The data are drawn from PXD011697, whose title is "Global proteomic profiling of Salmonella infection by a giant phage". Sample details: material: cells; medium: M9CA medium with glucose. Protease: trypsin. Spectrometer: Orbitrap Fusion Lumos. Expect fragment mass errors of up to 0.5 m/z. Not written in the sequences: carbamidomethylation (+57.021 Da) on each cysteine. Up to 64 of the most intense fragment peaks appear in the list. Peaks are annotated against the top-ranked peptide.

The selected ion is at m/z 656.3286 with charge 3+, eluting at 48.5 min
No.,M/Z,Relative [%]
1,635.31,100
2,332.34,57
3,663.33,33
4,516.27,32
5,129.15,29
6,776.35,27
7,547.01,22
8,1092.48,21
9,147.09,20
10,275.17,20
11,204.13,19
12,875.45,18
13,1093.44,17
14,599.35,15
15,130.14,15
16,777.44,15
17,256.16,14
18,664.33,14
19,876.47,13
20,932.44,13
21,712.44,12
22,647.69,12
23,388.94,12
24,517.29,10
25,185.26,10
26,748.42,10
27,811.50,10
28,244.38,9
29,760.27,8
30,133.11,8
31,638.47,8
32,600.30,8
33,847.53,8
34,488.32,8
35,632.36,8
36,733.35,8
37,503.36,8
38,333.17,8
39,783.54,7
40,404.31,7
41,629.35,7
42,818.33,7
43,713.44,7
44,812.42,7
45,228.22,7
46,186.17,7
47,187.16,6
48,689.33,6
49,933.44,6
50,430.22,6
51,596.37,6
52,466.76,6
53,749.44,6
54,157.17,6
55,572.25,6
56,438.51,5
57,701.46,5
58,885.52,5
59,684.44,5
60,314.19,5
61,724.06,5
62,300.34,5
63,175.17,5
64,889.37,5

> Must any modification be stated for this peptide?
Yes, it carries oxidation on M5.

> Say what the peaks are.
147.09 [y1]; 204.13 [y2]; 228.22 [a2]; 256.16 [b2]; 275.17 [y3]; 332.34 [b5++]; 388.94 [b6++]; 404.31 [y4]; 466.76 [y9++]; 488.32 [a4]; 503.36 [y5]; 516.27 [b4]; 517.29 [b4 iso1]; 547.01 [y10++ or b9++]; 596.37 [y11++]; 632.36 [y6]; 635.31 [a5]; 663.33 [b5]; 664.33 [b5 iso1]; 748.42 [a6]; 760.27 [y7]; 776.35 [b6]; 777.44 [b6 iso1]; 875.45 [y8 or b7]; 932.44 [y9]; 933.44 [y9 iso1]; 1092.48 [y10 or b9]

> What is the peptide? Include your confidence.
RVPYM[Oxidation]LVCGDKEVEAGK (very strong)

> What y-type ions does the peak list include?
y1, y2, y3, y4, y5, y6, y7, y9 and y11.

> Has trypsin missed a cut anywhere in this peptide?
Cleavage was missed after R1 and K11, for a total of 2.